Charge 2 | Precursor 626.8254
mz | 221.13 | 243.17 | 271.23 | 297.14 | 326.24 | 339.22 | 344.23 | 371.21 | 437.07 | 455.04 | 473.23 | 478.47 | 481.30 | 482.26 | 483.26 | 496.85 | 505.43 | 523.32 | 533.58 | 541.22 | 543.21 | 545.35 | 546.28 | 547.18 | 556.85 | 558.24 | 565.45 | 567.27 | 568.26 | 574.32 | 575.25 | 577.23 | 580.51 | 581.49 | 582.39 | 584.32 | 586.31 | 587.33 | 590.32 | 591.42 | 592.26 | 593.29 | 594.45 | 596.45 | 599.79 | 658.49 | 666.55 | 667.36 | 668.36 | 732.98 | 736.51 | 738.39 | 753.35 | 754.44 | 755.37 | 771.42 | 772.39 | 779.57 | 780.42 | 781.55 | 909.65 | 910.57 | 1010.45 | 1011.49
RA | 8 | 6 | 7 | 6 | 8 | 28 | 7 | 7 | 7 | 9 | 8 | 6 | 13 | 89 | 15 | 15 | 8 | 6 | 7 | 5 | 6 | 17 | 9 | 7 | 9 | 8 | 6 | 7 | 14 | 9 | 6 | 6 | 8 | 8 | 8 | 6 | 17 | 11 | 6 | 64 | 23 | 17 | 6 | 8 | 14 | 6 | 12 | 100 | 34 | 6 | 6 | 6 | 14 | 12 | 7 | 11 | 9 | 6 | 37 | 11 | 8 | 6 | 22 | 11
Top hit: LETELGQPAER(+10.01), probability 0.99
Elemental formula: C46[13C]6H87N11[15N]4O20
Mass error: +2.2 ppm
Explained intensity: 47%
Backbone bonds with an ion: 5 of 10
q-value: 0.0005
Order not shown by the fragments: L1-E2, G6-Q7, P8-R11
Assignments: 243.17: b_2 | 326.24: b_3-H2O | 344.23: b_3 | 473.23: b_4 | 482.26: y_4 | 483.26: y_4 isotope | 496.85: y_9-H2O²⁺ | 568.26: b_5-H2O | 586.31: b_5 | 667.36: y_6 | 668.36: y_6 isotope | 753.35: b_7-H2O | 771.42: b_7 | 780.42: y_7 | 781.55: y_7 isotope | 1010.45: y_9 | 1011.49: y_9 isotope

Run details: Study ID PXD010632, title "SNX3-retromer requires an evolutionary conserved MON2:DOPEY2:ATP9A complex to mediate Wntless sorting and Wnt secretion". In terms of species, the sample is from Homo sapiens. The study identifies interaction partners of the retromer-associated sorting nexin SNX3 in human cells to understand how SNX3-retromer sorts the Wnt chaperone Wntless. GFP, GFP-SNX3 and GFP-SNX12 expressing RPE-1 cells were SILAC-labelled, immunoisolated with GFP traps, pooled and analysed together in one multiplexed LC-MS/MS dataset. Sample conditions: strain: RPE-1; material: cell lysate; extract: GFP nanotrap immunoprecipitation; silac channels: GFP (light), GFP-SNX3 (medium), GFP-SNX12 (heavy). Protease for the digest: trypsin. Run on LTQ Orbitrap Velos, fragmented with CID. MS2 resolution: low (0.5 m/z tolerance).